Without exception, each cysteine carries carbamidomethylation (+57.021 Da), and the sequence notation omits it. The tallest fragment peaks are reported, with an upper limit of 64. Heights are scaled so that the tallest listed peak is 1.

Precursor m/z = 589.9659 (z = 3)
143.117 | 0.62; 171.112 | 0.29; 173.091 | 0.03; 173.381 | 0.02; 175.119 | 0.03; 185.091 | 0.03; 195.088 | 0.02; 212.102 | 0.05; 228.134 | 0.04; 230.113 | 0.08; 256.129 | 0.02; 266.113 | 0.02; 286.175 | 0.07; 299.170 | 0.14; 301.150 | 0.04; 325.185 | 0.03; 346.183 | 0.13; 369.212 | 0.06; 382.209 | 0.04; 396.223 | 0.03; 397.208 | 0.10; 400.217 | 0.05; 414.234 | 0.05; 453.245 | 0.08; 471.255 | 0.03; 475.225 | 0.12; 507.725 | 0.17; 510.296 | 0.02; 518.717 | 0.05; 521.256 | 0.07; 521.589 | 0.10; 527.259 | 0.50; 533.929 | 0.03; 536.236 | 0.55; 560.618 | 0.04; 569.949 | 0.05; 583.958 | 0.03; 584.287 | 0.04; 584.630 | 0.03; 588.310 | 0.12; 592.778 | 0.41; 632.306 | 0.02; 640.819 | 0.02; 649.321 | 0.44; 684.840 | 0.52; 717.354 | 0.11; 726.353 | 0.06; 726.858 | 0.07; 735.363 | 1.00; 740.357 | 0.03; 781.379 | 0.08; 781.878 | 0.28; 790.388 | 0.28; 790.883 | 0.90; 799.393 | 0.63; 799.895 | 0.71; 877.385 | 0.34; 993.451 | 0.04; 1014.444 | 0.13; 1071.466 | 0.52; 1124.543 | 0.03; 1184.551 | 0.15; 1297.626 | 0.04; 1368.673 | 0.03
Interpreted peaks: 175.119 -> y1 +R | 346.183 -> y3 +GN | 475.225 -> y4 +Q(+0.98) | 588.310 -> y5 +L | 717.354 -> y6 +E | 877.385 -> y7 +C | 1014.444 -> y8 +H | 507.725 -> y8(2+) | 1071.466 -> y9 +G | 536.236 -> y9(2+) | 1184.551 -> y10 +I | 592.778 -> y10(2+) | 1297.626 -> y11 +L | 649.321 -> y11(2+) | 1368.673 -> y12 +A | 684.840 -> y12(2+) | 735.363 -> y13(2+) +T | 799.393 -> y14(2+) +Q | 171.112 -> b2 +AV | 299.170 -> b3 +Q | 400.217 -> b4 +T | 471.255 -> b5 +A | 726.353 -> y13-H2O(2+) | 790.388 -> y14-H2O(2+) | 790.883 -> y14-NH3(2+) | 382.209 -> b4-H2O | 453.245 -> b5-H2O | 143.117 -> a2 | 583.958 -> prec-H2O(3+) | 584.287 -> prec-NH3(3+) | 173.091 -> int(TA) | 195.088 -> int(GH) | 212.102 -> int(QT-H2O) | 228.134 -> int(VQ) | 230.113 -> int(QT) | 286.175 -> int(TAL) | 301.150 -> int(QTA) | 414.234 -> int(QTAL) | 726.858 -> y13-H2O(2+)+i | 799.895 -> y14(2+)+i
Suggested sequence: AVQTALIGHCELQ(+0.98)GNR
How sure: high
PTMs: deamidation on Q13 | Monoisotopic mass: 1766.8734 Da | Precursor error: +1.4 ppm | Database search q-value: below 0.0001 | Organism: Ferrimicrobium acidiphilum | Order taken from the database: A1-V2, G14-N15

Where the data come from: Organism of origin: Ferrimicrobium acidiphilum DSM 19497. The sample: strain: DSM 19497; material: cells. The digest was prepared with trypsin. Acquired on Orbitrap Fusion with HCD.